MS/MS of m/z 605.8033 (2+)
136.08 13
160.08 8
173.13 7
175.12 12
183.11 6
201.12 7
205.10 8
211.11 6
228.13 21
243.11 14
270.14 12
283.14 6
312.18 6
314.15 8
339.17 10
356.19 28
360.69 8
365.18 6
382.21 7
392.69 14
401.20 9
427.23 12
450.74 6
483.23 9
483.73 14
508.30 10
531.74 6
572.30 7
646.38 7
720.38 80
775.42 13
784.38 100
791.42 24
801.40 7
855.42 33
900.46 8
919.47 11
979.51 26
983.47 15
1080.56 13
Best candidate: LNQAPDM[+15.9949]LHR
Certainty: confident, 99%
Modified residues: oxidation on M7
Molecular formula: C50H83N17O16S
Intensity explained: 72%
Backbone bonds with an ion: 6 of 9
Termini: one end was not made by the enzyme
Order not shown by the fragments: L1-N2, P5-D6, M7-L8
Explained peaks:
175.12,y1
211.11,b2-17
228.13,b2
243.11,int. NQ
312.18,y2
314.15,int. NQA
339.17,b3-17
356.19,b3
360.69,y6-64^2
392.69,y6^2
427.23,b4
483.23,y8-18^2
483.73,y8-17^2
508.30,y4-64
572.30,y4
720.38,y6-64
784.38,y6
791.42,y7-64
855.42,y7
919.47,y8-64
983.47,y8

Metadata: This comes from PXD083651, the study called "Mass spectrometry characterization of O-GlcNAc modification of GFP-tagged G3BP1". The study's record names Homo sapiens and Rattus norvegicus. Adenoviral EGFP-G3BP1 in H9c2 cells, GFP-Trap immunoprecipitation, SDS-PAGE, excised ~79 kDa doublet (bands a-b), in-gel trypsin digestion, C18 desalting; nanoLC on Orbitrap Fusion Lumos, data-dependent HCD-triggered EThcD (HexNAc oxonium ion triggered). Conditions of this sample: strain: H9c2; material: cardiomyoblast cells, GFP-Trap eluate gel band; genotype: overexpression of human EGFP-G3BP1 (adenovirus); dose: MOI 50; time: 24 h after transduction; medium: DMEM with 10% fetal bovine serum; extract: GFP-Trap pull-down, in-gel trypsin digest; fraction: gel bands a-b (~79 kDa doublet). The proteins were cleaved with trypsin. The fragmentation method was HCD, and the measurements were made on Orbitrap Fusion Lumos.